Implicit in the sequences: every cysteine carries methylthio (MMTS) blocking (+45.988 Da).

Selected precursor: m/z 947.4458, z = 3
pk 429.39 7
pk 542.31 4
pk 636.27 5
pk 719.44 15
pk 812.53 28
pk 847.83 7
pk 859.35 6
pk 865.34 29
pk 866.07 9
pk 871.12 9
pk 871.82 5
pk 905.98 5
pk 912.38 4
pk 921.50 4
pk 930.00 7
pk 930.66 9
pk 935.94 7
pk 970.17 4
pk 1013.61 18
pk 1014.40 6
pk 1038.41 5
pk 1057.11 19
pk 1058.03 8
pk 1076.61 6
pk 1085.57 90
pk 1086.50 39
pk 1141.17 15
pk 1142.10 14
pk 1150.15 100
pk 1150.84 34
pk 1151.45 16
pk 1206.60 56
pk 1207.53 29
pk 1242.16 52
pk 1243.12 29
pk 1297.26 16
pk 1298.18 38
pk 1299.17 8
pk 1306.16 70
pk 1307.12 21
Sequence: TQQAIEGSSQFLIGQVDQHHCGWPK
Match confidence: high
Calculated monoisotopic mass: 2839.3170 Da
Precursor mass error: -0.5 ppm
Backbone bonds with an ion: 12 of 24
Order not shown by the fragments: T1-Q2, F11-I13, G14-D17, Q18-H20, C21-K25
Peaks accounted for:
* 429.39 = b4
* 542.31 = b5
* 636.27 = y5
* 719.44 = y12++
* 871.12 = y23+++
* 905.98 = y15++
* 970.17 = y16++
* 1013.61 = y17++
* 1038.41 = y8
* 1057.11 = y18++
* 1076.61 = y19-H2O++
* 1085.57 = y19++
* 1141.17 = y20-H2O++
* 1150.15 = y20++
* 1242.16 = y22++
* 1297.26 = y23-H2O++
* 1306.16 = y23++

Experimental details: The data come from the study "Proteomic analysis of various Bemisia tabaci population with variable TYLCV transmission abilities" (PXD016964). This one is from Bemisia tabaci. Adults ground in liquid nitrogen, TCA-acetone precipitation, urea solubilisation, DTT reduction, MMTS blocking, trypsin digestion, SPE desalting; nanoLC C18 on LTQ Orbitrap Velos, top-10 DDA, triplicate injections with blanks. Sample details: material: whole adult insects; medium: cotton seedlings. Proteolysis was carried out with trypsin. The measurements were made on LTQ Orbitrap Velos. Fragments were measured at unit resolution, so match them within 0.5 m/z.